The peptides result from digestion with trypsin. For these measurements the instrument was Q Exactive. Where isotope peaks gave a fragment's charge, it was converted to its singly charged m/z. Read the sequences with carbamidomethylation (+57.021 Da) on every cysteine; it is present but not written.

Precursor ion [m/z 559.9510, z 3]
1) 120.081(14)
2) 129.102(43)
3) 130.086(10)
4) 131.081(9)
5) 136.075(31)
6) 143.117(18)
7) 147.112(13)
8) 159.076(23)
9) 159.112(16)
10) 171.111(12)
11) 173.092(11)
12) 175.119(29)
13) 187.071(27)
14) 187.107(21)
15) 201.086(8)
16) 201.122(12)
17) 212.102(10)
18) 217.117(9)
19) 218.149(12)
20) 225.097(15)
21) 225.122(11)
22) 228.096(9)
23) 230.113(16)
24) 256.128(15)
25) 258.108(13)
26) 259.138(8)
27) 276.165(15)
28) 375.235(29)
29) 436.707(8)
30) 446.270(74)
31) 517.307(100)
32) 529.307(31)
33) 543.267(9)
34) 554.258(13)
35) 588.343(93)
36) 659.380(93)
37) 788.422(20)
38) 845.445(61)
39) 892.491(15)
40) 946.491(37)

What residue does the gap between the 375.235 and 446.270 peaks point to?
Gap: 71.035 | Match: alanine (A) | Residue mass: 71.037

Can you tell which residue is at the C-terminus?
Arginine (R).

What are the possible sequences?
VSSASASAATGEAAAAVTR
Est. probability: 99%

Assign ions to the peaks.
517.307 = y5; 659.380 = y7; 588.343 = y6; 446.270 = y4; 845.445 = y9; 946.491 = y10; 375.235 = y3; 175.119 = y1; 187.071 = internal GE; 159.076 = internal SA; 187.107 = b2; 788.422 = y8; 143.117 = internal AV-CO; 230.113 = internal ASA; 159.112 = a2; 256.128 = b3-H2O; 276.165 = y2; 258.108 = internal GEA; 171.111 = internal AV; 201.122 = internal VT; 173.092 = internal AT; 212.102 = internal ASA-H2O; 131.081 = internal SA-CO; 259.138 = y2-NH3; 201.086 = internal EA